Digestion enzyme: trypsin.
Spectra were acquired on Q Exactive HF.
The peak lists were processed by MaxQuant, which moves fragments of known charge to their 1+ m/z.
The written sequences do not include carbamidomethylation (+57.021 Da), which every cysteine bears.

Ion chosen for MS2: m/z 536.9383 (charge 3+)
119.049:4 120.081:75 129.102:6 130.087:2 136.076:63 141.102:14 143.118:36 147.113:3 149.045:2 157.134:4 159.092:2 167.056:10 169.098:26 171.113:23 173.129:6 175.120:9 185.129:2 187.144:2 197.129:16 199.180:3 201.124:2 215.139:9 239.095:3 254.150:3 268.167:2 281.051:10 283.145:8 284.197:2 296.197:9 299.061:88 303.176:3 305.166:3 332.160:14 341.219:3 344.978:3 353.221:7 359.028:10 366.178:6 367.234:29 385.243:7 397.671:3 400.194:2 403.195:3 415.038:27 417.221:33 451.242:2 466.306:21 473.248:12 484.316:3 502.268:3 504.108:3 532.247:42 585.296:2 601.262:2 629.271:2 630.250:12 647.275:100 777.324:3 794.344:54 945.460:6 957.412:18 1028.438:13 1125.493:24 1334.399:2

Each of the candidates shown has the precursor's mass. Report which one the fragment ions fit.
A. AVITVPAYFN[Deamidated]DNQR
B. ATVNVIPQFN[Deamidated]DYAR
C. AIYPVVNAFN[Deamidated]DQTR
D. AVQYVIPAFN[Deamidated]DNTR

Choice A, AVITVPAYFN[Deamidated]DNQR. Matched b and y ion counts: 14 for A, 1 for B, 2 for C and 2 for D.

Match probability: 99%
Ion assignments:
y1: 175.12
y2: 303.18
y3: 417.22
y4: 532.25
y5: 647.28
y6: 794.34
y6²⁺: 397.67
y7: 957.41
y8: 1028.44
y9: 1125.49
b2: 171.11
b3: 284.20
b4: 385.24
b5: 484.32
y3-NH3: 400.19
y5-H2O: 629.27
y5-NH3: 630.25
y6-NH3: 777.32
b4-H2O: 367.23
b5-H2O: 466.31
a2: 143.12
internal-PA-CO: 141.10
internal-PA: 169.10
internal-TV-CO: 173.13
internal-IT-CO: 187.14
internal-VP: 197.13
internal-TV: 201.12
internal-IT: 215.14
internal-VPA: 268.17
internal-PAY: 332.16
imm(F): 120.08
imm(Y): 136.08